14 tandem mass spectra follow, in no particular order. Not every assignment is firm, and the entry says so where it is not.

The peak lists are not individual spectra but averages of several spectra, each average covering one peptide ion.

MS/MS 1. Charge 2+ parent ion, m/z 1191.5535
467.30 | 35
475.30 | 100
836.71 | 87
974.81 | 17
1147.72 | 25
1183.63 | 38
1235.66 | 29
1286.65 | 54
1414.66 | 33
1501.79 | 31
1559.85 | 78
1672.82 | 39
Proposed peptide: AFYLTDLGSEHGTWITDNEGR [60%]
Labelled peaks:
467.30 | 35 "a4+"
475.30 | 100 "y4+"
836.71 | 87 "y15++"
974.81 | 17 "?"
1147.72 | 25 "?"
1183.63 | 38 "?"
1235.66 | 29 "?"
1286.65 | 54 "?"
1414.66 | 33 "y12+"
1501.79 | 31 "y13+"
1559.85 | 78 "?"
1672.82 | 39 "?"

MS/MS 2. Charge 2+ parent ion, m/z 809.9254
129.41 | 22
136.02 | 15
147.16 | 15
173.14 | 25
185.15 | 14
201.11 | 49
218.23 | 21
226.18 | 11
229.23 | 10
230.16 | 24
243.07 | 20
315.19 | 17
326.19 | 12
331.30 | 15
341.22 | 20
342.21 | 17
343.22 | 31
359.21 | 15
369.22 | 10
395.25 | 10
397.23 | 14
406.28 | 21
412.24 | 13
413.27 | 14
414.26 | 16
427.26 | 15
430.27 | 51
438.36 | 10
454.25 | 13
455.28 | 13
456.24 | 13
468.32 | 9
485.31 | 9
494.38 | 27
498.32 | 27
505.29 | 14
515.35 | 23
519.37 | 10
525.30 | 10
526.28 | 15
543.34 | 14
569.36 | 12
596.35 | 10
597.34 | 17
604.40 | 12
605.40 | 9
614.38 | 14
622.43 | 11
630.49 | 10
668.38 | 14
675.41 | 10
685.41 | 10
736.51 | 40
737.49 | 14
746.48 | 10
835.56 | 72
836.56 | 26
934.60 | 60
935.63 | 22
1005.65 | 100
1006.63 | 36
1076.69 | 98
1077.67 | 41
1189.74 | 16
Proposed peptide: AENDLAAVVNQYIAK [99%]
Modifications: none; Chemical formula: C71H115N19O24; Monoisotopic mass: 1617.8362 Da; Order not shown by the fragments: A1-E2
Labelled peaks:
129.41 | 22 "?"
136.02 | 15 "imm(Y)"
147.16 | 15 "y1+"
173.14 | 25 "a2+"
185.15 | 14 "?"
201.11 | 49 "b2+"
218.23 | 21 "y2+"
226.18 | 11 "?"
229.23 | 10 "?"
230.16 | 24 "?"
243.07 | 20 "?"
315.19 | 17 "b3+"
326.19 | 12 "?"
331.30 | 15 "y3+"
341.22 | 20 "?"
342.21 | 17 "?"
343.22 | 31 "?"
359.21 | 15 "?"
369.22 | 10 "?"
395.25 | 10 "?"
397.23 | 14 "?"
406.28 | 21 "?"
412.24 | 13 "b4-H2O+"
413.27 | 14 "b4-NH3+"
414.26 | 16 "?"
427.26 | 15 "?"
430.27 | 51 "b4+"
438.36 | 10 "?"
454.25 | 13 "?"
455.28 | 13 "?"
456.24 | 13 "?"
468.32 | 9 "?"
485.31 | 9 "?"
494.38 | 27 "y4+"
498.32 | 27 "?"
505.29 | 14 "?"
515.35 | 23 "a5+"
519.37 | 10 "?"
525.30 | 10 "b5-H2O+"
526.28 | 15 "b5-NH3+"
543.34 | 14 "b5+"
569.36 | 12 "?"
596.35 | 10 "b6-H2O+"
597.34 | 17 "b6-NH3+"
604.40 | 12 "y5-H2O+"
605.40 | 9 "?"
614.38 | 14 "b6+"
622.43 | 11 "y5+"
630.49 | 10 "?"
668.38 | 14 "b7-NH3+"
675.41 | 10 "?"
685.41 | 10 "b7+"
736.51 | 40 "y6+"
737.49 | 14 "y6+ isotope"
746.48 | 10 "?"
835.56 | 72 "y7+"
836.56 | 26 "y7+ isotope"
934.60 | 60 "y8+"
935.63 | 22 "y8+ isotope"
1005.65 | 100 "y9+"
1006.63 | 36 "y9+ isotope"
1076.69 | 98 "y10+"
1077.67 | 41 "y10+ isotope"
1189.74 | 16 "y11+"

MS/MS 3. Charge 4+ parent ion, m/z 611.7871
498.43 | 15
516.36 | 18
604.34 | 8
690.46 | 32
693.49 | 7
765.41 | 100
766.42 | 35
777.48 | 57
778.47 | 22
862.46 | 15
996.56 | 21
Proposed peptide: AAHPESGDPPTEFLAFSSSFHGR [90%]
Modifications: none; Chemical formula: C109H154N30O35; Monoisotopic mass: 2443.1193 Da; Order not shown by the fragments: A1-D8, P10-F16, F20-R23
Labelled peaks:
498.43 | 15 "y9++ or y4-H2O+"
516.36 | 18 "y4+"
604.34 | 8 "?"
690.46 | 32 "y6+"
693.49 | 7 "?"
765.41 | 100 "b8+"
766.42 | 35 "b8+ isotope"
777.48 | 57 "y7+"
778.47 | 22 "y7+ isotope"
862.46 | 15 "b9+"
996.56 | 21 "?"

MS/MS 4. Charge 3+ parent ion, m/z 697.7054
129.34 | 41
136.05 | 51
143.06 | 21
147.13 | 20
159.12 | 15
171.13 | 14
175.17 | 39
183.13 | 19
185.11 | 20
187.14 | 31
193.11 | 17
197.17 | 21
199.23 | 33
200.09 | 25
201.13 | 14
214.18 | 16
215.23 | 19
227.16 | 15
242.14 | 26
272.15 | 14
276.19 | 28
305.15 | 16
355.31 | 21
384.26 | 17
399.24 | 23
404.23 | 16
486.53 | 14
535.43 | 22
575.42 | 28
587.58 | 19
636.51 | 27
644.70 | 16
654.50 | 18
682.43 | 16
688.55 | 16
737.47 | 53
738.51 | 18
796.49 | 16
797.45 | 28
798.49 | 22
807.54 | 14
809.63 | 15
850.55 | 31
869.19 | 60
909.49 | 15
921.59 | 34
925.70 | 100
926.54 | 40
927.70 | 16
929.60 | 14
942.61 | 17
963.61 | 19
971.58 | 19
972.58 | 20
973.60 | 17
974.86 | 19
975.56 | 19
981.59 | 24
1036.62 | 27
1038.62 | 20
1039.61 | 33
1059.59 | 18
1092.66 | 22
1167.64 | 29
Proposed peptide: AAVLNRPGYLN(deam)ALTTTMGAR [95%]
Modifications: deamidation on N11; Chemical formula: C90H151N27O28S; Monoisotopic mass: 2090.0943 Da; Order not shown by the fragments: A1-V3, N5-Y9, T16-A19
Labelled peaks:
129.34 | 41 "?"
136.05 | 51 "imm(Y)"
143.06 | 21 "?"
147.13 | 20 "?"
159.12 | 15 "?"
171.13 | 14 "?"
175.17 | 39 "y1+"
183.13 | 19 "?"
185.11 | 20 "?"
187.14 | 31 "?"
193.11 | 17 "?"
197.17 | 21 "?"
199.23 | 33 "?"
200.09 | 25 "?"
201.13 | 14 "?"
214.18 | 16 "a3+"
215.23 | 19 "?"
227.16 | 15 "?"
242.14 | 26 "b3+"
272.15 | 14 "?"
276.19 | 28 "?"
305.15 | 16 "?"
355.31 | 21 "b4+"
384.26 | 17 "?"
399.24 | 23 "?"
404.23 | 16 "?"
486.53 | 14 "?"
535.43 | 22 "y5+"
575.42 | 28 "y11++"
587.58 | 19 "?"
636.51 | 27 "y6+"
644.70 | 16 "?"
654.50 | 18 "?"
682.43 | 16 "?"
688.55 | 16 "?"
737.47 | 53 "y7+"
738.51 | 18 "y7+ isotope"
796.49 | 16 "?"
797.45 | 28 "?"
798.49 | 22 "?"
807.54 | 14 "?"
809.63 | 15 "?"
850.55 | 31 "y8+"
869.19 | 60 "y16++"
909.49 | 15 "?"
921.59 | 34 "y9+"
925.70 | 100 "y17++"
926.54 | 40 "?"
927.70 | 16 "?"
929.60 | 14 "?"
942.61 | 17 "b9+"
963.61 | 19 "?"
971.58 | 19 "?"
972.58 | 20 "?"
973.60 | 17 "?"
974.86 | 19 "?"
975.56 | 19 "?"
981.59 | 24 "?"
1036.62 | 27 "y10+"
1038.62 | 20 "?"
1039.61 | 33 "?"
1059.59 | 18 "?"
1092.66 | 22 "?"
1167.64 | 29 "?"

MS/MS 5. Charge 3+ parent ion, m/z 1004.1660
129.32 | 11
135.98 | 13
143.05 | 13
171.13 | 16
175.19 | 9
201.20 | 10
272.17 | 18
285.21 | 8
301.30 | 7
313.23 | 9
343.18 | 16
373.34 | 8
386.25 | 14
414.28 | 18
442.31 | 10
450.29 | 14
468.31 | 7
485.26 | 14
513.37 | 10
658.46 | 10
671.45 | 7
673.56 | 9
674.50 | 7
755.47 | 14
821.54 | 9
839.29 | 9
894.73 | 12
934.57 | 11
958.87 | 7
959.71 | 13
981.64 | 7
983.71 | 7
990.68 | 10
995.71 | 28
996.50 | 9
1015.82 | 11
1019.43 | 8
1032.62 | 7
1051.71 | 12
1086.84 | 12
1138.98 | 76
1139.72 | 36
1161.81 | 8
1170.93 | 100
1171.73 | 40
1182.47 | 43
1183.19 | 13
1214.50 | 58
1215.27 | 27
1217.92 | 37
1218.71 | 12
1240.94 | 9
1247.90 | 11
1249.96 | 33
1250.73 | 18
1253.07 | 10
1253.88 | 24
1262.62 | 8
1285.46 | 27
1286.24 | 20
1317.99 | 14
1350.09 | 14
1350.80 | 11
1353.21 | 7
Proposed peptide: AVAAEAASPAAALEMGNGAAVAGLQRPDAM(ox)GR [70%]; or AVAAEAASPAAALEM(ox)GNGAAVAGLQRPDAMGR [15%]
Localization is not certain.
Labelled peaks (best match):
129.32 | 11 "?"
135.98 | 13 "?"
143.05 | 13 "a2+"
171.13 | 16 "b2+"
175.19 | 9 "y1+"
201.20 | 10 "?"
272.17 | 18 "?"
285.21 | 8 "a4+"
301.30 | 7 "?"
313.23 | 9 "b4+"
343.18 | 16 "?"
373.34 | 8 "?"
386.25 | 14 "?"
414.28 | 18 "a5+"
442.31 | 10 "b5+"
450.29 | 14 "y4+"
468.31 | 7 "?"
485.26 | 14 "a6+"
513.37 | 10 "b6+"
658.46 | 10 "?"
671.45 | 7 "b8+"
673.56 | 9 "?"
674.50 | 7 "?"
755.47 | 14 "?"
821.54 | 9 "b10-H2O+"
839.29 | 9 "b10+"
894.73 | 12 "y18++"
934.57 | 11 "?"
958.87 | 7 "y19++"
959.71 | 13 "?"
981.64 | 7 "b12+"
983.71 | 7 "?"
990.68 | 10 "?"
995.71 | 28 "?"
996.50 | 9 "?"
1015.82 | 11 "y20++"
1019.43 | 8 "?"
1032.62 | 7 "?"
1051.71 | 12 "?"
1086.84 | 12 "y22++"
1138.98 | 76 "?"
1139.72 | 36 "?"
1161.81 | 8 "y24-H2O++"
1170.93 | 100 "y24++"
1171.73 | 40 "?"
1182.47 | 43 "?"
1183.19 | 13 "?"
1214.50 | 58 "y25++"
1215.27 | 27 "?"
1217.92 | 37 "?"
1218.71 | 12 "?"
1240.94 | 9 "?"
1247.90 | 11 "?"
1249.96 | 33 "y26++"
1250.73 | 18 "?"
1253.07 | 10 "?"
1253.88 | 24 "?"
1262.62 | 8 "?"
1285.46 | 27 "y27++"
1286.24 | 20 "?"
1317.99 | 14 "?"
1350.09 | 14 "y28++"
1350.80 | 11 "?"
1353.21 | 7 "?"

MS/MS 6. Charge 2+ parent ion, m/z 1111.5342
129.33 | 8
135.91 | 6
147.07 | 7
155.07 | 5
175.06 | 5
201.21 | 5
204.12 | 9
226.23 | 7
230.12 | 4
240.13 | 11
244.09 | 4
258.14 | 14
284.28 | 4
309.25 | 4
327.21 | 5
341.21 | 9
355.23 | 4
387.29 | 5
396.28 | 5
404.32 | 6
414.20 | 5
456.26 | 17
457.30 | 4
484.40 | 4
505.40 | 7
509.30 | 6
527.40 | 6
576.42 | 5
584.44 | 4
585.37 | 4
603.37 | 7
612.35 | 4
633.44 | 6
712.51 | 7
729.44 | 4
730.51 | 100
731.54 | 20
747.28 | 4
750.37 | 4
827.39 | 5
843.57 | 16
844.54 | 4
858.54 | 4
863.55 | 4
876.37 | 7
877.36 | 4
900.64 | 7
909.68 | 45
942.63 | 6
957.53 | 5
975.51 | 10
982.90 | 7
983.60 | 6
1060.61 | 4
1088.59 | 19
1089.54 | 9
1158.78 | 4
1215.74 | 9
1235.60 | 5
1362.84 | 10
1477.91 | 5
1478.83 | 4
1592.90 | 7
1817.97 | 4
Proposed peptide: EQFPGAN(deam)DFGSEVIPGATSIGK [99%]
Modifications: deamidation on N7; Chemical formula: C98H148N24O35; Monoisotopic mass: 2221.0539 Da; Order not shown by the fragments: E1-Q2, P4-A6, S11-E12, S19-I20
Labelled peaks:
129.33 | 8 "y1-H2O+"
135.91 | 6 "?"
147.07 | 7 "y1+"
155.07 | 5 "?"
175.06 | 5 "?"
201.21 | 5 "?"
204.12 | 9 "y2+"
226.23 | 7 "?"
230.12 | 4 "a2+"
240.13 | 11 "b2-H2O+"
244.09 | 4 "?"
258.14 | 14 "b2+"
284.28 | 4 "?"
309.25 | 4 "?"
327.21 | 5 "?"
341.21 | 9 "?"
355.23 | 4 "?"
387.29 | 5 "?"
396.28 | 5 "?"
404.32 | 6 "y4+"
414.20 | 5 "?"
456.26 | 17 "?"
457.30 | 4 "?"
484.40 | 4 "b4-H2O+"
505.40 | 7 "y5+"
509.30 | 6 "?"
527.40 | 6 "y11-H2O++"
576.42 | 5 "y6+"
584.44 | 4 "?"
585.37 | 4 "?"
603.37 | 7 "?"
612.35 | 4 "b6-H2O+"
633.44 | 6 "y7+"
712.51 | 7 "y8-H2O+"
729.44 | 4 "?"
730.51 | 100 "y8+"
731.54 | 20 "y8+ isotope"
747.28 | 4 "?"
750.37 | 4 "?"
827.39 | 5 "?"
843.57 | 16 "y9+"
844.54 | 4 "y9+ isotope"
858.54 | 4 "?"
863.55 | 4 "?"
876.37 | 7 "?"
877.36 | 4 "?"
900.64 | 7 "?"
909.68 | 45 "y19++"
942.63 | 6 "y10+"
957.53 | 5 "?"
975.51 | 10 "?"
982.90 | 7 "?"
983.60 | 6 "?"
1060.61 | 4 "?"
1088.59 | 19 "?"
1089.54 | 9 "?"
1158.78 | 4 "y12+"
1215.74 | 9 "y13+"
1235.60 | 5 "?"
1362.84 | 10 "y14+"
1477.91 | 5 "y15+"
1478.83 | 4 "y15+ isotope"
1592.90 | 7 "y16+"
1817.97 | 4 "y19+"

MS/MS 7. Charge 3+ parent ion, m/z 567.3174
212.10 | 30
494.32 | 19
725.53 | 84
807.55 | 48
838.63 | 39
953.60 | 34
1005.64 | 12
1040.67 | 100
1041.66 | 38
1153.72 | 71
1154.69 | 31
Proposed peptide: AFQTVLSDIHQIISK [90%]
Modifications: none; Chemical formula: C77H126N20O23; Monoisotopic mass: 1698.9305 Da; Order not shown by the fragments: A1-F2, Q3-V5, H10-K15
Labelled peaks:
212.10 | 30 "?"
494.32 | 19 "y13+++"
725.53 | 84 "y6+"
807.55 | 48 "?"
838.63 | 39 "y7+"
953.60 | 34 "y8+"
1005.64 | 12 "?"
1040.67 | 100 "y9+"
1041.66 | 38 "y9+ isotope"
1153.72 | 71 "y10+"
1154.69 | 31 "y10+ isotope"

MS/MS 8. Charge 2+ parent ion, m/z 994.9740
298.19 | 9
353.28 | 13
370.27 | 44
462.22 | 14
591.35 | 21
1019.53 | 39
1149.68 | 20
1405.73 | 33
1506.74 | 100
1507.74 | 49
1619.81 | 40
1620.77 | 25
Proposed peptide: ANAIITEQEAEVEEESAR [90%]
Modifications: none; Chemical formula: C81H133N23O35; Monoisotopic mass: 1987.9334 Da; Order not shown by the fragments: A1-I4, E7-E9, A10-E13, E15-R18
Labelled peaks:
298.19 | 9 "?"
353.28 | 13 "b4-NH3+"
370.27 | 44 "b4+"
462.22 | 14 "y4+"
591.35 | 21 "y5+"
1019.53 | 39 "y9+"
1149.68 | 20 "?"
1405.73 | 33 "y12+"
1506.74 | 100 "y13+"
1507.74 | 49 "y13+ isotope"
1619.81 | 40 "y14+"
1620.77 | 25 "y14+ isotope"

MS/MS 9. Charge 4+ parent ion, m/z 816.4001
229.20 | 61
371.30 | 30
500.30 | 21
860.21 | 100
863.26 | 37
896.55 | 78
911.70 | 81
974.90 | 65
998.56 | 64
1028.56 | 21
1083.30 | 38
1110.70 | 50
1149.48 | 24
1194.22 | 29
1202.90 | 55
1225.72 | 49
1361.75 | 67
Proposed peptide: ELGLTVLDEDDNETLLMHNITSDDIYRK [60%]
Labelled peaks:
229.20 | 61 "?"
371.30 | 30 "?"
500.30 | 21 "?"
860.21 | 100 "y14++"
863.26 | 37 "?"
896.55 | 78 "y7+"
911.70 | 81 "?"
974.90 | 65 "y16++"
998.56 | 64 "?"
1028.56 | 21 "?"
1083.30 | 38 "?"
1110.70 | 50 "y9+"
1149.48 | 24 "?"
1194.22 | 29 "?"
1202.90 | 55 "?"
1225.72 | 49 "?"
1361.75 | 67 "y11+"

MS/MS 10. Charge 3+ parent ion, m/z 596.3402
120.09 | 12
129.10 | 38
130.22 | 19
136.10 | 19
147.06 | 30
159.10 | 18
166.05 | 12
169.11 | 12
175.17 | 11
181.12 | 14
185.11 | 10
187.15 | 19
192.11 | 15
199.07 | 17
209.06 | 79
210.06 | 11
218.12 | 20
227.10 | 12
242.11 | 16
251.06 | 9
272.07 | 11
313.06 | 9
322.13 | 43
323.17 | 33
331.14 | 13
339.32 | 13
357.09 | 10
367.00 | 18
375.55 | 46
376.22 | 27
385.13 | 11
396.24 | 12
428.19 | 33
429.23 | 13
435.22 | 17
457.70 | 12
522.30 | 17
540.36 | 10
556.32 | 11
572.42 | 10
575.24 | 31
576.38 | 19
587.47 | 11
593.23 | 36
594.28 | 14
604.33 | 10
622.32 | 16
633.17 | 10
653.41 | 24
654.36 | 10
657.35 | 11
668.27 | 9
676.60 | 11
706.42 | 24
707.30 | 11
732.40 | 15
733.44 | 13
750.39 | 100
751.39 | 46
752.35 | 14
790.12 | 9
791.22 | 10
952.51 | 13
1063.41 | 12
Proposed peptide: AHLLSALQ(deam)SDPPKPIAK [99%]
Modifications: deamidation on Q8; Chemical formula: C81H135N21O24; Monoisotopic mass: 1785.9989 Da; Order not shown by the fragments: A1-H2, S9-D10
Labelled peaks:
120.09 | 12 "?"
129.10 | 38 "y1-H2O+"
130.22 | 19 "?"
136.10 | 19 "?"
147.06 | 30 "y1+"
159.10 | 18 "?"
166.05 | 12 "y3++"
169.11 | 12 "?"
175.17 | 11 "?"
181.12 | 14 "a2+"
185.11 | 10 "?"
187.15 | 19 "?"
192.11 | 15 "?"
199.07 | 17 "?"
209.06 | 79 "b2+"
210.06 | 11 "?"
218.12 | 20 "y2+"
227.10 | 12 "?"
242.11 | 16 "?"
251.06 | 9 "?"
272.07 | 11 "?"
313.06 | 9 "?"
322.13 | 43 "b3+"
323.17 | 33 "?"
331.14 | 13 "y3+"
339.32 | 13 "?"
357.09 | 10 "?"
367.00 | 18 "?"
375.55 | 46 "?"
376.22 | 27 "?"
385.13 | 11 "?"
396.24 | 12 "?"
428.19 | 33 "y4+"
429.23 | 13 "y4+ isotope"
435.22 | 17 "b4+"
457.70 | 12 "?"
522.30 | 17 "b5+"
540.36 | 10 "?"
556.32 | 11 "y5+"
572.42 | 10 "?"
575.24 | 31 "b6-H2O+"
576.38 | 19 "?"
587.47 | 11 "?"
593.23 | 36 "b6+"
594.28 | 14 "b6+ isotope"
604.33 | 10 "?"
622.32 | 16 "?"
633.17 | 10 "?"
653.41 | 24 "y6+"
654.36 | 10 "y6+ isotope"
657.35 | 11 "?"
668.27 | 9 "?"
676.60 | 11 "?"
706.42 | 24 "b7+"
707.30 | 11 "b7+ isotope"
732.40 | 15 "y7-H2O+"
733.44 | 13 "?"
750.39 | 100 "y7+"
751.39 | 46 "y7+ isotope"
752.35 | 14 "?"
790.12 | 9 "y15++"
791.22 | 10 "?"
952.51 | 13 "y9+"
1063.41 | 12 "?"

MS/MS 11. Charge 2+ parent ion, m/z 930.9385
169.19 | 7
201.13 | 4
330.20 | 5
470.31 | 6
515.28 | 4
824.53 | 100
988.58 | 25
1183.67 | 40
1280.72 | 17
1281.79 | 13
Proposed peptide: C(cam)SEFGPPVYPASAHSVR [60%]
Labelled peaks:
169.19 | 7 "?"
201.13 | 4 "?"
330.20 | 5 "?"
470.31 | 6 "?"
515.28 | 4 "?"
824.53 | 100 "y8+"
988.58 | 25 "?"
1183.67 | 40 "y11+"
1280.72 | 17 "y12+"
1281.79 | 13 "y12+ isotope"

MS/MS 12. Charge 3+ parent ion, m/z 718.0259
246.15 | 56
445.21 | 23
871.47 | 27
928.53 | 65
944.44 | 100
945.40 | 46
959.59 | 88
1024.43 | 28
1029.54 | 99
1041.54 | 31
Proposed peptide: AYTPTSM(ox)VDEIGHFDLLVK [90%]
Modifications: oxidation on M7; Chemical formula: C97H150N22O31S; Monoisotopic mass: 2151.0558 Da; Order not shown by the fragments: A1-Y2, T3-E10, H13-L17, V18-K19
Labelled peaks:
246.15 | 56 "y2+"
445.21 | 23 "?"
871.47 | 27 "y7+"
928.53 | 65 "y8+"
944.44 | 100 "?"
945.40 | 46 "?"
959.59 | 88 "y17++"
1024.43 | 28 "y9-NH3+"
1029.54 | 99 "?"
1041.54 | 31 "y9+"

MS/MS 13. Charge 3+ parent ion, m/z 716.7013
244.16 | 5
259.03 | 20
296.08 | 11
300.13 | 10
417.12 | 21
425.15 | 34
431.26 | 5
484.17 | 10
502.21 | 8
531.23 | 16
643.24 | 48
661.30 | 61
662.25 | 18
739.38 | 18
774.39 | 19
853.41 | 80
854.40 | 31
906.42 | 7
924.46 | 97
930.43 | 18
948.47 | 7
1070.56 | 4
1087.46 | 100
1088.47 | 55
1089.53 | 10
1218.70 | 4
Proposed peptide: EM(ox)ASILLSSLYADLLSSYR [90%]
Modifications: oxidation on M2; Chemical formula: C95H154N22O32S; Monoisotopic mass: 2147.0820 Da; Order not shown by the fragments: E1-L6, D13-S16, S17-R19
Labelled peaks:
244.16 | 5 "?"
259.03 | 20 "b2-H2O+"
296.08 | 11 "?"
300.13 | 10 "?"
417.12 | 21 "b4-H2O+"
425.15 | 34 "y3+"
431.26 | 5 "b8++"
484.17 | 10 "?"
502.21 | 8 "?"
531.23 | 16 "b10++"
643.24 | 48 "b6-H2O+"
661.30 | 61 "b6+"
662.25 | 18 "b6+ isotope"
739.38 | 18 "?"
774.39 | 19 "b7+"
853.41 | 80 "y7+"
854.40 | 31 "y7+ isotope"
906.42 | 7 "?"
924.46 | 97 "y8+"
930.43 | 18 "b9-H2O+"
948.47 | 7 "b9+"
1070.56 | 4 "y9-NH3+"
1087.46 | 100 "y9+"
1088.47 | 55 "y9+ isotope"
1089.53 | 10 "?"
1218.70 | 4 "?"

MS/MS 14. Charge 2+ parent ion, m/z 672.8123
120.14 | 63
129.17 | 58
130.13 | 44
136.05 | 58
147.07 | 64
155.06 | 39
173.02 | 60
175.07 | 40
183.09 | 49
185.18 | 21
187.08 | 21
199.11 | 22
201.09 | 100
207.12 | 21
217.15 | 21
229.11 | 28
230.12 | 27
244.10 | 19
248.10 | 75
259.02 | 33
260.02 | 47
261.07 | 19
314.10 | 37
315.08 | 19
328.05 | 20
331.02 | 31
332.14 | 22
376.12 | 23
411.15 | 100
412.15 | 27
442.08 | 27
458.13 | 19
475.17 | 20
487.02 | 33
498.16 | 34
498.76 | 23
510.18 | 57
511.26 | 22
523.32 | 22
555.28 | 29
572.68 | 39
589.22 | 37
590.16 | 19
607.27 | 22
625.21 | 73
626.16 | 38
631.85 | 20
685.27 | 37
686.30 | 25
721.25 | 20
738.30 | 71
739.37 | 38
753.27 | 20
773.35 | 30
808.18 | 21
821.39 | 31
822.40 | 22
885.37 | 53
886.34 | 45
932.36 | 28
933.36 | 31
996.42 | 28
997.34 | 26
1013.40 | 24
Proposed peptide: EAMQM(ox)IDVYTK [99%]
Modifications: oxidation on M5; Chemical formula: C57H93N13O20S2; Monoisotopic mass: 1343.6101 Da; Order not shown by the fragments: E1-A2
Labelled peaks:
120.14 | 63 "?"
129.17 | 58 "?"
130.13 | 44 "?"
136.05 | 58 "imm(Y)"
147.07 | 64 "y1+"
155.06 | 39 "?"
173.02 | 60 "a2+"
175.07 | 40 "?"
183.09 | 49 "b2-H2O+"
185.18 | 21 "?"
187.08 | 21 "?"
199.11 | 22 "?"
201.09 | 100 "b2+"
207.12 | 21 "?"
217.15 | 21 "?"
229.11 | 28 "?"
230.12 | 27 "?"
244.10 | 19 "?"
248.10 | 75 "y2+"
259.02 | 33 "?"
260.02 | 47 "?"
261.07 | 19 "?"
314.10 | 37 "b3-H2O+"
315.08 | 19 "?"
328.05 | 20 "?"
331.02 | 31 "?"
332.14 | 22 "?"
376.12 | 23 "?"
411.15 | 100 "y3+"
412.15 | 27 "y3+ isotope"
442.08 | 27 "b4-H2O+"
458.13 | 19 "?"
475.17 | 20 "?"
487.02 | 33 "?"
498.16 | 34 "?"
498.76 | 23 "?"
510.18 | 57 "y4+"
511.26 | 22 "y4+ isotope"
523.32 | 22 "?"
555.28 | 29 "?"
572.68 | 39 "y9++"
589.22 | 37 "?"
590.16 | 19 "?"
607.27 | 22 "y5-H2O+ or b5+"
625.21 | 73 "y5+"
626.16 | 38 "y5+ isotope"
631.85 | 20 "?"
685.27 | 37 "?"
686.30 | 25 "?"
721.25 | 20 "?"
738.30 | 71 "y6+"
739.37 | 38 "y6+ isotope"
753.27 | 20 "?"
773.35 | 30 "?"
808.18 | 21 "?"
821.39 | 31 "?"
822.40 | 22 "?"
885.37 | 53 "y7+"
886.34 | 45 "?"
932.36 | 28 "?"
933.36 | 31 "?"
996.42 | 28 "y8-NH3+"
997.34 | 26 "?"
1013.40 | 24 "y8+"

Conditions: Species sampled: Zea mays. Acquired with HCD fragmentation. Fragments were measured at unit resolution, so match them within 0.5 m/z.